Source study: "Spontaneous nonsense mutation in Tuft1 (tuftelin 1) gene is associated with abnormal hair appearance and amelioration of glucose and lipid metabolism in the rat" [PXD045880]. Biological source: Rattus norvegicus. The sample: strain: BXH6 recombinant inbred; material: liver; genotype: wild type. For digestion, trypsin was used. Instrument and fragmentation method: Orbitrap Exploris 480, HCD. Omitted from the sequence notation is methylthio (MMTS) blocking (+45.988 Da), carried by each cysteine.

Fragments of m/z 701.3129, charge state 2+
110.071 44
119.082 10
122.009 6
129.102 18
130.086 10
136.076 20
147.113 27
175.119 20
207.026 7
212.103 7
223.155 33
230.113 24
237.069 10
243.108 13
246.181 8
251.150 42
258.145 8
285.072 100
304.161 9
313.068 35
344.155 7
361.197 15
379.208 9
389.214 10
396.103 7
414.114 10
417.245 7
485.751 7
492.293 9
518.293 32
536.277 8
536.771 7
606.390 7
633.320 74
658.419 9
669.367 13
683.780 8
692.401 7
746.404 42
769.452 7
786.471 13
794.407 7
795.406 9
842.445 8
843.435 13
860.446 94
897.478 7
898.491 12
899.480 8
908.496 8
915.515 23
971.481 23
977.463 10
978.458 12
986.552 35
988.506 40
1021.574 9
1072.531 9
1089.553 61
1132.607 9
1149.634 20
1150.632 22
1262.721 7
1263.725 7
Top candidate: CYTQNIDTLER (99%)
Modified residues: only the fixed ones | Elemental formula: C57H92N16O21S2 | Monoisotopic mass: 1400.6064 Da | Bonds covered: 9 of 10 | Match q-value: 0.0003 | From protein: NAD-dependent protein deacetylase sirtuin-2 (Sirt2, Q5RJQ4) | Position in protein: 127-137 | Protein's organism: Rattus norvegicus | Measured neutral mass: 1400.611 Da
Labelled peaks:
  122.009 a1
  136.076 Y immonium
  175.119 y1
  212.103 internal TQ-H2O
  230.113 internal TQ
  243.108 internal QN
  285.072 a2
  304.161 y2
  313.068 b2
  344.155 internal TQN
  396.103 b3-H2O
  414.114 b3
  417.245 y3
  485.751 y8-H2O(2+)
  518.293 y4
  536.277 y9-H2O(2+)
  536.771 y9-NH3(2+)
  633.320 y5
  746.404 y6
  860.446 y7
  971.481 y8-NH3
  988.506 y8
  1072.531 y9-NH3
  1089.553 y9